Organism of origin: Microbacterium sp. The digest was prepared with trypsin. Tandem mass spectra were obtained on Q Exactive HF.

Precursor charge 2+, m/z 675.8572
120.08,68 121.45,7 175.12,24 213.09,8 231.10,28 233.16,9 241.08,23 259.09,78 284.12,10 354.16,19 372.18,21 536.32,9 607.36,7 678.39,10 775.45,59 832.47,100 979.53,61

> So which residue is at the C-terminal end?
It is arginine (R).

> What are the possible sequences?
EELFGPAAVVYR
Certainty: 0.99

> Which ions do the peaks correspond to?
120.08 immonium F, 175.12 y1, 231.10 a2, 241.08 b2-H2O, 259.09 b2, 354.16 b3-H2O, 372.18 b3, 536.32 y4, 775.45 y7, 832.47 y8, 979.53 y9

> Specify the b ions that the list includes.
b2 and b3.

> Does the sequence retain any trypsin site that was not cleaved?
None present.